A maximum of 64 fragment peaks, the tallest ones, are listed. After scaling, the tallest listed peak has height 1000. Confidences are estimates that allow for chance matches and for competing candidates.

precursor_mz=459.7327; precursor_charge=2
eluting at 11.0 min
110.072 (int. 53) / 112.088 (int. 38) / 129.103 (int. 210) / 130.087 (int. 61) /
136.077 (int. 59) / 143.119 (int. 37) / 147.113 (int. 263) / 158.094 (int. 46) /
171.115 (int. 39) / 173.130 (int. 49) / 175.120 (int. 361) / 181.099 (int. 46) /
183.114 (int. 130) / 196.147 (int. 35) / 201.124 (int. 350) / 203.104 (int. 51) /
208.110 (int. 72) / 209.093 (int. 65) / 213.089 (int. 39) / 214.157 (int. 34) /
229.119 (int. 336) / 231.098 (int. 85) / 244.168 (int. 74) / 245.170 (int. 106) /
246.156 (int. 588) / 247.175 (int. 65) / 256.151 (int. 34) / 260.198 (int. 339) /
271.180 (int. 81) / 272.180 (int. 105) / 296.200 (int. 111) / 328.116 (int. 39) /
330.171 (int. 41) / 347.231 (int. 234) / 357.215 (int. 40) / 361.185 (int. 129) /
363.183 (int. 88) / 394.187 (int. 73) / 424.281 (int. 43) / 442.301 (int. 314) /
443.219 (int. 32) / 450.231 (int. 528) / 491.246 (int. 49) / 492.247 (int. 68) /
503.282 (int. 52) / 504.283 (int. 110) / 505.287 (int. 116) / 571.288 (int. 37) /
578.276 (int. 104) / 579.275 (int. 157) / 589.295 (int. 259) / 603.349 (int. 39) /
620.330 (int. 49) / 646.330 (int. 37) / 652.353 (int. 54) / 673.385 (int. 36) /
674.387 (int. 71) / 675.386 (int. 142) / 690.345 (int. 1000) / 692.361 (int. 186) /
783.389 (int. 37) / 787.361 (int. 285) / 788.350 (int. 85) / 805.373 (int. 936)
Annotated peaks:
175.120  y_1
246.156  y_2
361.185  y_3
589.295  y_5
690.345  y_6
805.373  y_7
229.119  b_2
330.171  b_3
158.094  y_1-NH3
571.288  y_5-H2O
787.361  y_7-H2O
788.350  y_7-NH3
394.187  y_7-H2O^2
201.124  a_2
203.104  int TE-CO
213.089  int TE-H2O
231.098  int TE
112.088  imm(R-NH3)
Proposed peptide: IDTEVDAR, probability 0.99
Modifications: none
Formula: C37H63N11O16
Matched intensity: 50%
Protein: 3-octaprenyl-4-hydroxybenzoate carboxy-lyase family protein (DVU_2320, Q729N0)
Protein positions: 22-29
Organism: Nitratidesulfovibrio vulgaris
Precursor neutral mass: 917.451 Da
Order taken from the database: E4-V5

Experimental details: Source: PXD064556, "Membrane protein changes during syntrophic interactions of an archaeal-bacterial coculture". Species listed for the study: Nitratidesulfovibrio vulgaris str. Hildenborough and Methanococcus maripaludis S2. Recorded for this sample: material: whole cells; medium: CCMA medium, anaerobic, 37 °C; time: stationary phase. For digestion, trypsin was used. Note that the data were acquired on Orbitrap Exploris 480 with HCD fragmentation.